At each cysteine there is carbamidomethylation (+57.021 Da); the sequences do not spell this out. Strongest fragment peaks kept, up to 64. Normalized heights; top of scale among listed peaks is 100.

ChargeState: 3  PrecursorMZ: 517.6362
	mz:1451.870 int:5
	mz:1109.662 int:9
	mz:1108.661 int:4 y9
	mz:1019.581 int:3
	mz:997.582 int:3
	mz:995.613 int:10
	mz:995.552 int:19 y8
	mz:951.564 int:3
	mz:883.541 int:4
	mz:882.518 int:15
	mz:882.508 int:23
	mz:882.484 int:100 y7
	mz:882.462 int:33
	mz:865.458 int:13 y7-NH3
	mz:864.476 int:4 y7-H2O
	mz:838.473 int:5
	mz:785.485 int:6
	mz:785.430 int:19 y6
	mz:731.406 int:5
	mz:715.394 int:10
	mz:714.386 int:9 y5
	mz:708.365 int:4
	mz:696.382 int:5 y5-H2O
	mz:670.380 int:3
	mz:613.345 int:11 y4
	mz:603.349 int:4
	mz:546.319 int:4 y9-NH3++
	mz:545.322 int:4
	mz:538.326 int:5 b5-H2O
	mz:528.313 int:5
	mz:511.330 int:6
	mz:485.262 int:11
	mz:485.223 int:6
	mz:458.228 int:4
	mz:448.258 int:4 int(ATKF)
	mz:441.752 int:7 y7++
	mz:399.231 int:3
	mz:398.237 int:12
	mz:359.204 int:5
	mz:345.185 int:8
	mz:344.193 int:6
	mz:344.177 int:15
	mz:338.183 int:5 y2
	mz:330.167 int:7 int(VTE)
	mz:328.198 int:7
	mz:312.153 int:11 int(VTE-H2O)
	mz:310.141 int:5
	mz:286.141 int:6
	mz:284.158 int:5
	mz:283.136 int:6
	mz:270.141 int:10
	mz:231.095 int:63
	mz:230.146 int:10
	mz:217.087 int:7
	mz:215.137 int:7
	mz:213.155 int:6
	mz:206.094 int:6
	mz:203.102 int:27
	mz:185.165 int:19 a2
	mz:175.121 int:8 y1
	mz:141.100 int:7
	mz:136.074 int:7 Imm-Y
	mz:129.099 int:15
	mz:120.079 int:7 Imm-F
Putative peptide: IVTEILPATKFYR [99%]
PTMs: none | Molecular formula: C74H119N17O19 | Calculated monoisotopic mass: 1549.8868 Da | Bonds covered: 8 of 12 | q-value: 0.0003 | Observed mass: 1549.887 Da

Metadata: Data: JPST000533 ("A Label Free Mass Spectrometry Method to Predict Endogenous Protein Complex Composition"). organism=Arabidopsis thaliana. Digested with trypsin.